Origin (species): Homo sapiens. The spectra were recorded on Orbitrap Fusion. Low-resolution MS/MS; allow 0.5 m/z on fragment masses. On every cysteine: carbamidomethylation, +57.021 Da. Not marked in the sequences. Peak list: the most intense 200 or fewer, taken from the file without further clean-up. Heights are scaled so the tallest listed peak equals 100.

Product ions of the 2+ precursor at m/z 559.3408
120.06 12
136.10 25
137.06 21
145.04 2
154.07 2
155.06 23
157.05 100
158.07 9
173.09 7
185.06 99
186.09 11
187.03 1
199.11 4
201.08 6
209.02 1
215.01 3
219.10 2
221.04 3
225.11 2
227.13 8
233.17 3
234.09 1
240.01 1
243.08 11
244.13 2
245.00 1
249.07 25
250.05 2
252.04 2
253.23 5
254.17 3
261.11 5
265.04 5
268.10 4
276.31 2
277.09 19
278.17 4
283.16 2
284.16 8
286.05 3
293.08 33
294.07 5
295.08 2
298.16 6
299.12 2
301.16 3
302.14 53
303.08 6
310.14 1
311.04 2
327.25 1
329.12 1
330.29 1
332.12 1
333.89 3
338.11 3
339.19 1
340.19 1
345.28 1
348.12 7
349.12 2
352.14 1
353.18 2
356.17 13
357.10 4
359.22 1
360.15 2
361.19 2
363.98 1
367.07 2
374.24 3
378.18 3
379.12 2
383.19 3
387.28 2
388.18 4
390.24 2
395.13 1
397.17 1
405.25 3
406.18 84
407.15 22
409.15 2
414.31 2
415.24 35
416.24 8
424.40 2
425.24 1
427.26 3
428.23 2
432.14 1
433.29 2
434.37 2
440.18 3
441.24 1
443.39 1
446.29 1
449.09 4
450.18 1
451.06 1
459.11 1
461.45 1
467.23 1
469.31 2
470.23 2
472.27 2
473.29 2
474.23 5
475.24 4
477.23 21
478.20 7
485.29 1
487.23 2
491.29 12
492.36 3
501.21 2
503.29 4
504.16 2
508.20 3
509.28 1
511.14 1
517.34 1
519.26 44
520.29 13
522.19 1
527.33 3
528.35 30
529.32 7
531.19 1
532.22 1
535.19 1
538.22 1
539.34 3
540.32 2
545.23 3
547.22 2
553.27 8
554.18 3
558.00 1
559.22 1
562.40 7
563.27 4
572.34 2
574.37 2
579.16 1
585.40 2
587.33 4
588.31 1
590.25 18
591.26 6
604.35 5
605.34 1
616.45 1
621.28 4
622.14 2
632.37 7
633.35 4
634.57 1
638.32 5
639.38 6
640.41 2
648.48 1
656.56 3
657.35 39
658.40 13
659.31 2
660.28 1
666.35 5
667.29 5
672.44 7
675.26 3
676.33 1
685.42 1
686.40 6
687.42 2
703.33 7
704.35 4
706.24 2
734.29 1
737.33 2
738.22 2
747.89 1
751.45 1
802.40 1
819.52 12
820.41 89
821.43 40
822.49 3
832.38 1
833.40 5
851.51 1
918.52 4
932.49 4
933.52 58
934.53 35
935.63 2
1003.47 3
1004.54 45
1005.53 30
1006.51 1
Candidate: IAIYELLFK(+8) (confidence 99%)
Calculated monoisotopic mass: 1116.6674 Da; Protein's organism: Homo sapiens
What each peak is:
a2 157.05
b2 185.06
y6 820.41
y7 933.52
y2 302.14
y8 1004.54
y6 iso1 821.43
y5 657.35
y7 iso1 934.53
y3 415.24
y8 iso1 1005.53
y4 528.35
immonium Y 136.10
y1 155.06
b5 590.25
y5 iso1 658.40
immonium F 120.06
y2-H2O 284.16
y3 iso1 416.24
y4 iso1 529.32
b6 703.33
b3 298.16
b5 iso1 591.26
y5-H2O 639.38
b6 iso1 704.35
b5-H2O 572.34
y5-H2O iso1 640.41